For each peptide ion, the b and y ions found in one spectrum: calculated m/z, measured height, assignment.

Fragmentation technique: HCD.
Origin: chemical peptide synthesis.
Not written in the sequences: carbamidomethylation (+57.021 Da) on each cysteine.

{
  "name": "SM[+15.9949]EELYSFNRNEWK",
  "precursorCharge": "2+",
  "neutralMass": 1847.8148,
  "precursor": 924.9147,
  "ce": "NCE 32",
  "ions": {"1614.755": [15.1, "y12"], "1516.637": [10.7, "b12"], "1485.712": [16.1, "y11"], "1356.670": [32.9, "y10"], "1243.585": [100.0, "y9"], "1080.522": [82.5, "y8"], "993.490": [22.2, "y7"], "846.422": [10.9, "y6"], "807.881": [18.4, "y12++"], "743.360": [14.7, "y11++"], "678.838": [11.4, "y10++"], "622.296": [11.2, "y9++"], "493.160": [40.6, "b4"], "364.117": [34.8, "b3"], "333.192": [36.5, "y2"], "235.075": [41.6, "b2"], "147.113": [18.3, "y1"]}
}

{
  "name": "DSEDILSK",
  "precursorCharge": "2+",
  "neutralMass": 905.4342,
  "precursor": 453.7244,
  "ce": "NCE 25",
  "ions": {"791.415": [8.3, "y7"], "704.383": [100.0, "y6"], "673.304": [2.5, "b6"], "575.340": [76.7, "y5"], "560.220": [7.6, "b5"], "460.313": [16.9, "y4"], "447.136": [14.7, "b4"], "396.211": [25.4, "y7++"], "352.695": [1.8, "y6++"], "347.229": [33.6, "y3"], "332.109": [5.3, "b3"], "234.145": [51.3, "y2"], "203.066": [53.6, "b2"], "147.113": [15.2, "y1"]}
}

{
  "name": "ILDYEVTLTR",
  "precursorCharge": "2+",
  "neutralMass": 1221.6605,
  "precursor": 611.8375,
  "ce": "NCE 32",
  "ions": {"1109.584": [20.9, "y9"], "996.500": [100.0, "y8"], "881.473": [32.7, "y7"], "733.377": [0.4, "b6"], "718.409": [25.0, "y6"], "634.308": [0.9, "b5"], "589.367": [24.3, "y5"], "505.266": [0.4, "b4"], "490.298": [15.9, "y4"], "441.240": [0.7, "y7++"], "389.251": [3.8, "y3"], "342.202": [17.1, "b3"], "276.167": [3.1, "y2"], "227.175": [18.1, "b2"], "175.119": [4.5, "y1"]}
}

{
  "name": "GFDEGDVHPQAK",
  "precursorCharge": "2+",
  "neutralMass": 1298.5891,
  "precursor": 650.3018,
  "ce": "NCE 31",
  "ions": {"1153.491": [1.9, "b11"], "1095.506": [35.1, "y10"], "1082.454": [3.7, "b10"], "980.480": [18.8, "y9"], "857.342": [17.9, "b8"], "851.437": [44.6, "y8"], "794.416": [9.5, "y7"], "720.284": [3.5, "b7"], "679.389": [18.8, "y6"], "621.791": [4.3, "y11++"], "621.215": [4.2, "b6"], "580.320": [20.4, "y5"], "548.257": [18.8, "y10++"], "506.188": [0.8, "b5"], "490.743": [9.5, "y9++"], "449.167": [4.3, "b4"], "443.261": [100.0, "y4"], "426.222": [5.9, "y8++"], "346.208": [6.1, "y3"], "340.198": [2.1, "y6++"], "320.124": [30.8, "b3"], "218.150": [9.2, "y2"], "205.097": [29.7, "b2"], "147.113": [5.8, "y1"]}
}

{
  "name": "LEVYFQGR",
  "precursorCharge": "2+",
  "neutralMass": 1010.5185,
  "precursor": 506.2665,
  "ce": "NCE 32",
  "ions": {"898.442": [21.2, "y7"], "769.399": [100.0, "y6"], "670.331": [80.0, "y5"], "652.334": [0.6, "b5"], "507.267": [43.4, "y4"], "505.266": [0.3, "b4"], "385.203": [0.4, "y6++"], "360.199": [11.9, "y3"], "342.202": [8.6, "b3"], "335.669": [2.5, "y5++"], "254.137": [0.8, "y4++"], "243.134": [83.0, "b2"], "232.140": [6.3, "y2"], "175.119": [4.2, "y1"]}
}

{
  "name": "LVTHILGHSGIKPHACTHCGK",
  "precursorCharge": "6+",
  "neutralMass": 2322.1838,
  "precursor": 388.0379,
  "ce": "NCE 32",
  "ions": {"1067.451": [22.3, "y9"], "833.339": [46.3, "y7"], "762.302": [23.7, "y6"], "726.845": [43.6, "y13++"], "683.329": [26.8, "y12++"], "654.819": [7.3, "y11++"], "624.982": [12.5, "y17+++"], "602.271": [21.4, "y5"], "598.277": [20.7, "y10++"], "587.287": [28.2, "y16+++"], "549.593": [36.0, "y15+++"], "534.229": [58.3, "y9++"], "530.586": [38.1, "y14+++"], "501.224": [20.3, "y4"], "485.703": [39.1, "y8++"], "484.899": [58.2, "y13+++"], "455.889": [13.7, "y12+++"], "451.266": [13.0, "b4"], "417.173": [22.9, "y7++"], "381.655": [10.9, "y6++"], "364.165": [100.0, "y3"], "356.488": [21.5, "y9+++"], "339.194": [10.1, "b10+++"], "324.138": [7.2, "y8+++"], "251.116": [14.4, "y4++"], "213.160": [10.2, "b2"], "204.134": [49.7, "y2"], "147.113": [42.3, "y1"]}
}

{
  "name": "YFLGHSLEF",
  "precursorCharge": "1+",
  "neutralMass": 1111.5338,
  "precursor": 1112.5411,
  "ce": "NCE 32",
  "ions": {"947.462": [76.5, "b8"], "818.420": [35.8, "b7"], "802.409": [23.4, "y7"], "705.336": [100.0, "b6"], "689.325": [35.7, "y6"], "632.304": [60.6, "y5"], "618.303": [86.7, "b5"], "311.139": [21.7, "b2"]}
}

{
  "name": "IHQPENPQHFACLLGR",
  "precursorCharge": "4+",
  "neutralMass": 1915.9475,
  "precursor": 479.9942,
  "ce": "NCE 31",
  "ions": {"973.504": [29.4, "y8"], "836.445": [30.3, "y7"], "730.330": [11.6, "b12++"], "719.347": [11.0, "b6"], "689.376": [27.9, "y6"], "656.833": [9.4, "y11++"], "650.315": [17.5, "b11++"], "618.339": [25.2, "y5"], "614.797": [7.1, "b10++"], "605.304": [24.2, "b5"], "601.962": [6.0, "y15+++"], "599.811": [56.6, "y10++"], "556.275": [12.7, "y14+++"], "551.285": [3.3, "y9++"], "541.262": [3.5, "b9++"], "487.255": [25.2, "y8++"], "458.309": [42.0, "y4"], "400.210": [18.0, "y10+++"], "379.209": [90.0, "b3"], "360.177": [2.7, "b6++"], "345.224": [100.0, "y3"], "309.673": [2.6, "y5++"], "303.156": [10.6, "b5++"], "251.150": [65.0, "b2"], "232.140": [52.8, "y2"], "229.658": [1.5, "y4++"], "175.119": [12.9, "y1"], "173.116": [5.1, "y3++"]}
}

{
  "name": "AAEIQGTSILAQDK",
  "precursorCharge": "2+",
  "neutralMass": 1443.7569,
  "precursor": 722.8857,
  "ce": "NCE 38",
  "ions": {"1173.647": [6.5, "y11"], "1060.563": [7.0, "y10"], "932.505": [38.3, "y9"], "774.436": [19.7, "y7"], "687.404": [8.0, "y6"], "574.320": [36.4, "y5"], "513.267": [6.1, "b5"], "461.235": [54.8, "y4"], "390.198": [19.3, "y3"], "385.208": [11.3, "b4"], "272.124": [100.0, "b3"], "262.140": [20.9, "y2"], "147.113": [32.4, "y1"], "143.081": [85.8, "b2"]}
}

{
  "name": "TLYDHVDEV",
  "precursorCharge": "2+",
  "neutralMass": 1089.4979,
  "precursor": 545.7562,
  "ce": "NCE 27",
  "ions": {"989.457": [5.8, "y8"], "973.426": [27.2, "b8"], "876.373": [100.0, "y7"], "844.384": [19.6, "b7"], "729.357": [6.5, "b6"], "713.310": [9.8, "y6"], "598.283": [7.9, "y5"], "495.232": [3.1, "y8++"], "487.217": [7.3, "b8++"], "461.224": [0.9, "y4"], "422.695": [1.2, "b7++"], "247.129": [3.0, "y2"], "215.139": [46.3, "b2"], "118.086": [15.3, "y1"]}
}